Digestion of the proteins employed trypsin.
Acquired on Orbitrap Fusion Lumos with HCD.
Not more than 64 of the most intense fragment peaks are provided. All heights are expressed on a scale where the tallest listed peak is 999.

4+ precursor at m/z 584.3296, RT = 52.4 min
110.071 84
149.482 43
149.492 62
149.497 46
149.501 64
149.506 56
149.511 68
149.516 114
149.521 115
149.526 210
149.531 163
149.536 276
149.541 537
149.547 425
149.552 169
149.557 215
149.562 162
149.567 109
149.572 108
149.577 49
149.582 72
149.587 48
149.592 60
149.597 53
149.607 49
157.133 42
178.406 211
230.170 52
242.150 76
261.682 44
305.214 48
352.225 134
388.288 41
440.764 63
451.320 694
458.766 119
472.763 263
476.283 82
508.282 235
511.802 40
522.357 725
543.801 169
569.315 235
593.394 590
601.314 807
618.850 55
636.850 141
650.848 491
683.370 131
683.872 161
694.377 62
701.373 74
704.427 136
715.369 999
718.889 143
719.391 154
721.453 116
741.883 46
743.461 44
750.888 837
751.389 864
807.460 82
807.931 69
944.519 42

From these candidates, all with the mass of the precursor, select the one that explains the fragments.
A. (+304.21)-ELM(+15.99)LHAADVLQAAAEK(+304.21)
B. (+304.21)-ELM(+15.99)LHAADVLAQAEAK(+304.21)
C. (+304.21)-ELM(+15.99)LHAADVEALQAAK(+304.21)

C. Matched b and y ions per candidate: 9 for A, 11 for B and 15 for C.

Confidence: firm, 99%
Fragment matches: 451.320 is y1, 522.357 is y2, 261.682 is y2^2, 593.394 is y3, 721.453 is y4, 694.377 is b3, 807.460 is b4, 944.519 is b5, 472.763 is b5^2, 508.282 is b6^2, 543.801 is b7^2, 601.314 is b8^2, 650.848 is b9^2, 715.369 is b10^2, 750.888 is b11^2, 704.427 is y4-NH3, 743.461 is b4-CH4SO, 741.883 is b11-H2O^2, 242.150 is internal LQ, 110.071 is immonium H, 305.214 is tag ion, 751.389 is b11^2 M+1